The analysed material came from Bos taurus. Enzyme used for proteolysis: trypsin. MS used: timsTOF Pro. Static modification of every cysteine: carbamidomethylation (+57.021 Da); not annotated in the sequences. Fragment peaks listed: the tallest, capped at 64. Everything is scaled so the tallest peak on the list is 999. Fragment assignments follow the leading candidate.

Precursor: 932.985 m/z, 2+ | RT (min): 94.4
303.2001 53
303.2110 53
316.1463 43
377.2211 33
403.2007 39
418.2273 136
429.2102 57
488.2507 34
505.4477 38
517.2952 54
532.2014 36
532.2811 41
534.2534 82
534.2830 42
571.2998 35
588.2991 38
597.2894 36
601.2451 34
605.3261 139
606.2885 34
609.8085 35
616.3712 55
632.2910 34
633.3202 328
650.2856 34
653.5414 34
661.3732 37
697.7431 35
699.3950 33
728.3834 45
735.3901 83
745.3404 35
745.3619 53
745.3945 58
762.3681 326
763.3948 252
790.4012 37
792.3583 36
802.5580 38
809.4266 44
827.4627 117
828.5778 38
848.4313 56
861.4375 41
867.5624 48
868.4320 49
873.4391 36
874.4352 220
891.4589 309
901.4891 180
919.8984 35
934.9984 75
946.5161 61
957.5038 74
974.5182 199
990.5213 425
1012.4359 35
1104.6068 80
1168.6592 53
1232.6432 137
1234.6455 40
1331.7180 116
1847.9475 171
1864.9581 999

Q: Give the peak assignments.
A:
y3 +GVK: 303.20
y4 +D: 418.23
y5 +V: 517.30
y6 +V: 616.37
y7 +M(ox): 763.39
y8 +Q: 891.46
y9 +V: 990.52
y11 +EL: 1232.64
y12 +V: 1331.72
b5: 534.25
b6 +V: 633.32
b7 +E: 762.37
b9 +LV: 974.52
y7-CH4SO: 699.40
y7-H2O: 745.39
y8-CH4SO: 827.46
y8-H2O: 873.44
y8-NH3: 874.44
a6: 605.33
a9: 946.52
prec: 1864.96
int(SEV): 316.15
int(LVQM(ox)): 488.25

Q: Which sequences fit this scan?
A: LGFSEVELVQM(ox)VVDGVK - confident